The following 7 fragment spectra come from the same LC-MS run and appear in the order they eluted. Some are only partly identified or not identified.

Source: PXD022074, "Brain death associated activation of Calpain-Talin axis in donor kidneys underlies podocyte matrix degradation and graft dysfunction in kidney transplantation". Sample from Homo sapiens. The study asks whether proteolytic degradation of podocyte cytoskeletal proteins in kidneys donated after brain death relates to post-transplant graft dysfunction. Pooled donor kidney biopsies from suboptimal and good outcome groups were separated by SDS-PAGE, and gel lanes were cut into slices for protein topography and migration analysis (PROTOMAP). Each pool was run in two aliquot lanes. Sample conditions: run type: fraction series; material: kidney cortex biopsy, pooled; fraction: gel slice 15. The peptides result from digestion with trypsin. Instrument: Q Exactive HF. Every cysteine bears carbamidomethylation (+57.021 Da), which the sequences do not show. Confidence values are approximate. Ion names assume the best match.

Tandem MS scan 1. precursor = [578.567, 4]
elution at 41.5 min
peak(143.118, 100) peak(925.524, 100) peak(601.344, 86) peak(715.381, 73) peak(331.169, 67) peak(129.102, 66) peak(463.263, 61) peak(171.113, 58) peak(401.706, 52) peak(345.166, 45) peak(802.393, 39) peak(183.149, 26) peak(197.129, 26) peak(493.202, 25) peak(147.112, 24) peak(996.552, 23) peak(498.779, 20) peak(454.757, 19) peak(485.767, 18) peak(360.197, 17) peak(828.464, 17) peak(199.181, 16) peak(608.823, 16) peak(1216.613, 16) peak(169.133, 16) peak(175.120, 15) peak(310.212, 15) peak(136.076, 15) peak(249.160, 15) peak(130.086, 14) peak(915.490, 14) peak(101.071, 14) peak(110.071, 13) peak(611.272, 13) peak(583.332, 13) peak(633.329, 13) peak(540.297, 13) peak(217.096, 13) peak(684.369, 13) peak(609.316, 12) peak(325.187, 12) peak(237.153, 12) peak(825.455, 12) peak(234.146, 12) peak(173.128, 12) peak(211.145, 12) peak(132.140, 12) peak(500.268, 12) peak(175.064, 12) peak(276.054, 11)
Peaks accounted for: 175.120 y1 | 360.197 y3 | 601.344 y5 | 715.381 y6 | 828.464 y7 | 925.524 y8 | 463.263 y8++ | 996.552 y9 | 498.779 y9++ | 171.113 b2 | 454.757 y8-NH3++ | 143.118 a2 | 169.133 int. PV-CO | 183.149 int. PL-CO | 197.129 int. PV | 211.145 int. PL | 310.212 int. PVL | 325.187 int. PLN | 493.202 int. PEEH | 110.071 imm. H
Proposed peptide: VAPEEHPVLLTEAPLNP(+15.99)KANR, about even

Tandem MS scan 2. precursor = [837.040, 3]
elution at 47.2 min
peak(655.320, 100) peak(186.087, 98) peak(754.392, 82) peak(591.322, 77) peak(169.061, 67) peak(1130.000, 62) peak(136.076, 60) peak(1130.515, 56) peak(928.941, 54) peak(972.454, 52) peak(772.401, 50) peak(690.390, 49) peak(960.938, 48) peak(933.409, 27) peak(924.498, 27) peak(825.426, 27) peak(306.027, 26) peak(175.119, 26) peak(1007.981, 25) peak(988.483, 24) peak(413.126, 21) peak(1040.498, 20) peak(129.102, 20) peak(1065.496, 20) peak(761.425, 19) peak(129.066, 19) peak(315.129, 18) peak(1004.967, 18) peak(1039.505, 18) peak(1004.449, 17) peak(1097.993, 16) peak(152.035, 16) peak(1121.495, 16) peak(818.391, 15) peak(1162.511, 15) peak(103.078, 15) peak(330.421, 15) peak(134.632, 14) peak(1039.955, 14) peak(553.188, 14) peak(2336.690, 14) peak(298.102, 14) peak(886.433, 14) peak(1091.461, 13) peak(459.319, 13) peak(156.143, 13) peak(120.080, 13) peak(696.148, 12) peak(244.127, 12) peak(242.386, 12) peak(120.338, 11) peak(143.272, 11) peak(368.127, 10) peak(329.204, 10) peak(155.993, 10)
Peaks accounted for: 175.119 y1 | 655.320 y5 | 754.392 y6 | 825.426 y7 | 988.483 y8 | 1004.967 y17++ | 1097.993 y19++ | 1162.511 y20++ | 186.087 b2 | 315.129 b3 | 591.322 y5-CH4SO | 690.390 y6-CH4SO | 761.425 y7-CH4SO | 924.498 y8-CH4SO | 1130.515 y20-CH4SO++ | 169.061 b2-NH3 | 298.102 b3-NH3 | 413.126 b4-NH3 | 368.127 int. GYM(+15.99) | 120.080 imm. F | 136.076 imm. Y
Proposed peptide: GQEDASPDRFSN(+0.98)TDYAVGYM(+15.99)LR, less likely or GQEDASPDRFSNTDYAVGYM(+15.99)LR via the M+1 peak, less likely
Either deamidation, or the instrument picked a heavier isotope.

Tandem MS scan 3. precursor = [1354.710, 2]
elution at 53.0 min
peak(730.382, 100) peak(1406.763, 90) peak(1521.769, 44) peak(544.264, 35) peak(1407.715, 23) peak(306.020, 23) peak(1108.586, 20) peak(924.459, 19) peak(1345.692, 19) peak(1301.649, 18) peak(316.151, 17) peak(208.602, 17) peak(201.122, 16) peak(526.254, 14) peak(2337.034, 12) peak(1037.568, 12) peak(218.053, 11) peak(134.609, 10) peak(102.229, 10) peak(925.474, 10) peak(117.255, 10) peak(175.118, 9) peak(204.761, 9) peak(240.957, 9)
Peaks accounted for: 175.118 y1 | 730.382 y8 | 924.459 y10 | 1037.568 y11 | 1108.586 y12 | 1406.763 y16 | 1521.769 y17 | 201.122 b2 | 316.151 b3 | 544.264 b5 | 1301.649 b12 | 526.254 b5-H2O | 1345.692 precursor-NH3++
Proposed peptide: SLDLDISKTNVN(+0.98)GGAIALGHPLGGSGSR via the M+1 peak, highly likely
Modified residues: deamidation on N12 | Formula: C114H191N35O41 | Monoisotopic mass: 2706.3937 Da

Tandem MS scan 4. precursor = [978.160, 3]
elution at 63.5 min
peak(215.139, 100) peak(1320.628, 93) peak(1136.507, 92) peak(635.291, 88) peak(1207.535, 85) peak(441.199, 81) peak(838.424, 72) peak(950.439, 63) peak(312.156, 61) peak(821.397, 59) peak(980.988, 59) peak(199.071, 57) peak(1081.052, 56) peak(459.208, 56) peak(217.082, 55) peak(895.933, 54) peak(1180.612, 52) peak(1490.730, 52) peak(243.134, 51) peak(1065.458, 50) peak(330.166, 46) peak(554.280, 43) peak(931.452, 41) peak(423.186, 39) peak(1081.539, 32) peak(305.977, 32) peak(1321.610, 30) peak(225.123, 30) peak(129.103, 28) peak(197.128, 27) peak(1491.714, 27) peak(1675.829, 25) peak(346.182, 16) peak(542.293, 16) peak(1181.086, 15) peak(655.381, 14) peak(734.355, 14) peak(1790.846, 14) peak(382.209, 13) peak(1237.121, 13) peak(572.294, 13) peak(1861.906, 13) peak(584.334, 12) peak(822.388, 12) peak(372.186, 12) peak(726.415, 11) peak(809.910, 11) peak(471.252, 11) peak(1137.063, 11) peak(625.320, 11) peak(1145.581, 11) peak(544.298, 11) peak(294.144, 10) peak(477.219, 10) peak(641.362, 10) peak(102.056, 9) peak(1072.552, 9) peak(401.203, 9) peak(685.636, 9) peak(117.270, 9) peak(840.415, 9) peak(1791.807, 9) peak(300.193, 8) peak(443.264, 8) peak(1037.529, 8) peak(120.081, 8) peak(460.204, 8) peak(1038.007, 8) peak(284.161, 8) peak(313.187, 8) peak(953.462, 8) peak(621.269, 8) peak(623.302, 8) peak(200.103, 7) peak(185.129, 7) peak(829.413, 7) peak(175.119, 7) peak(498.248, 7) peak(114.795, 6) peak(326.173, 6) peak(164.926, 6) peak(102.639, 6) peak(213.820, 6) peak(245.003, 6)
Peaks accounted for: 175.119 y1 | 346.182 y3 | 477.219 y4 | 635.291 y6 | 734.355 y7 | 821.397 y8 | 950.439 y9 | 1065.458 y10 | 1136.507 y11 | 1207.535 y12 | 1320.628 y13 | 1490.730 y15 | 809.910 y16++ | 1675.829 y17 | 838.424 y17++ | 1790.846 y18 | 895.933 y18++ | 1861.906 y19 | 931.452 y19++ | 980.988 y20++ | 1037.529 y21++ | 1081.052 y22++ | 1180.612 y24++ | 1237.121 y25++ | 243.134 b2 | 330.166 b3 | 459.208 b4 | 572.294 b5 | 460.204 y4-NH3 | 829.413 y17-H2O++ | 1072.552 y22-NH3++ | 225.123 b2-H2O | 312.156 b3-H2O | 441.199 b4-H2O | 554.280 b5-H2O | 625.320 b6-H2O | 840.415 b8-H2O | 102.056 a1 | 215.139 a2 | 544.298 a5 | 185.129 int. IA | 199.071 int. SE-H2O | 200.103 int. AQ | 217.082 int. SE | 300.193 int. SIV | 313.187 int. IAQ | 372.186 int. AN(+0.98)GK | 401.203 int. SEIA
Proposed peptide: ELSEIAQSIVAN(+0.98)GKGILAADESVGTMGNR via the M+1 peak, highly likely
Modified residues: deamidation on N12 | Formula: C122H207N35O46S | Monoisotopic mass: 2930.4655 Da

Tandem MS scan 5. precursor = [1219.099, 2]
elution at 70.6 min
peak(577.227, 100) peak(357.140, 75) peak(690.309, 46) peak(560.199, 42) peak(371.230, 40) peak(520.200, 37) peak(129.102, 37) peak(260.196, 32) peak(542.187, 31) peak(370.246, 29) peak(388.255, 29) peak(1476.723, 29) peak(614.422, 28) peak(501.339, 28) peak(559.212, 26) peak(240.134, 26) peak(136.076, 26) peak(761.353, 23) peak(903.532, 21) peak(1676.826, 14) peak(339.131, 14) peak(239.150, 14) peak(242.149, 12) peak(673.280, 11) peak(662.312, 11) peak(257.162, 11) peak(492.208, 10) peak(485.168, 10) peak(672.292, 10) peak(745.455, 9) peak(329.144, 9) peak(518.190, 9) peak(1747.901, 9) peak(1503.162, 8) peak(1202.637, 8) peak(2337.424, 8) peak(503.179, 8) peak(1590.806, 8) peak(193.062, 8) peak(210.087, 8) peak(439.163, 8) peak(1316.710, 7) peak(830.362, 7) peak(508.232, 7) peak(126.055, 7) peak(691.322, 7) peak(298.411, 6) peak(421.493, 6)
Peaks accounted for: 260.196 y2 | 388.255 y3 | 501.339 y4 | 614.422 y5 | 745.455 y6 | 903.532 y8 | 1202.637 y13 | 1316.710 y14 | 1476.723 y15 | 1676.826 y17 | 1747.901 y18 | 357.140 b3 | 520.200 b4 | 577.227 b5 | 690.309 b6 | 761.353 b7 | 370.246 y3-H2O | 371.230 y3-NH3 | 210.087 b2-H2O | 339.131 b3-H2O | 503.179 b4-NH3 | 559.212 b5-H2O | 560.199 b5-NH3 | 672.292 b6-H2O | 673.280 b6-NH3 | 830.362 b8-H2O | 329.144 a3 | 492.208 a4 | 662.312 a6 | 242.149 int. IQ | 257.162 int. QK | 136.076 imm. Y
Proposed peptide: (+42.01)-QGEYGLASICNGGGGASAMLIQKL, highly likely
Modified residues: acetylation on the N-terminus | Formula: C103H169N29O35S2 | Monoisotopic mass: 2436.1777 Da

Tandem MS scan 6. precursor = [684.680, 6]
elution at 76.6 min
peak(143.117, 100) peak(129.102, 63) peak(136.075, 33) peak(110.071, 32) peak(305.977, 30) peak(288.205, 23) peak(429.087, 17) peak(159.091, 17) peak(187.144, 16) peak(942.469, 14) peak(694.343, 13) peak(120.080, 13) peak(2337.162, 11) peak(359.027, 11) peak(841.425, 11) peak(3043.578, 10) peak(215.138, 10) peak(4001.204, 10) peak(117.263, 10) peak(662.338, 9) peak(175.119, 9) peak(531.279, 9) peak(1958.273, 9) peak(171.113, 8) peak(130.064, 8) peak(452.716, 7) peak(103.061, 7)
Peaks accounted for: 175.119 y1 | 288.205 y2 | 531.279 y4 | 694.343 y5 | 841.425 y6 | 942.469 y7 | 171.113 b2 | 662.338 b12-NH3++ | 143.117 a2 | 187.144 int. LT-CO | 215.138 int. LT | 110.071 imm. H | 120.080 imm. F | 136.075 imm. Y | 159.091 imm. W
Proposed peptide: GILTLKYPMEHGIITNWDDMEKIWHHTFYNELR via the M+2 peak, about even or GILTLKYPMEHGIITN(+0.98)WDDMEKIWHHTFYNELR via the M+1 peak, less likely
Either deamidation, or the instrument picked a heavier isotope.

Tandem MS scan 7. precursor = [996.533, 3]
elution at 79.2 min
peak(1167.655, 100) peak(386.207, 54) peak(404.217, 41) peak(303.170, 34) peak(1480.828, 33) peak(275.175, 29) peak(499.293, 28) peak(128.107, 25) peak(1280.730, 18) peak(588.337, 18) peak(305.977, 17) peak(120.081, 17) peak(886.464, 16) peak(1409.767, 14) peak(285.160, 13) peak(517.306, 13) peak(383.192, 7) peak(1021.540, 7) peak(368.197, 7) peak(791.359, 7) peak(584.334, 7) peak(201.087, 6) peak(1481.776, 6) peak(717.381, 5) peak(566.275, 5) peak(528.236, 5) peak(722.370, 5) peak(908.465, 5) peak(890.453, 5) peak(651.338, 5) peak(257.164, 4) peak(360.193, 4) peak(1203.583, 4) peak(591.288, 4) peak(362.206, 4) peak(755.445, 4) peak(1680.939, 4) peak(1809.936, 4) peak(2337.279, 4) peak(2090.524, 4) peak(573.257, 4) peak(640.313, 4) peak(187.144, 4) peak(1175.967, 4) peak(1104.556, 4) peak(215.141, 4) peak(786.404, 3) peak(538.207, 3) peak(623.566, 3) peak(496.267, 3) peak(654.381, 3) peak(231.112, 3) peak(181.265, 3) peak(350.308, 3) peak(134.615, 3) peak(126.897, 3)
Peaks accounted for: 654.381 y6 | 755.445 y7 | 886.464 y8 | 1167.655 y11 | 584.334 y11++ | 1280.730 y12 | 1409.767 y13 | 1480.828 y14 | 1680.939 y16 | 303.170 b2 | 404.217 b3 | 517.306 b4 | 588.337 b5 | 717.381 b6 | 215.141 y4-NH3++ | 285.160 b2-H2O | 386.207 b3-H2O | 499.293 b4-H2O | 786.404 b7-H2O | 128.107 a1 | 275.175 a2 | 201.087 int. AE | 362.206 int. FTL | 120.081 imm. F
Proposed peptide: (+42.01)-LFTLAESLGGFESLAELPAIMTHASVLK, about even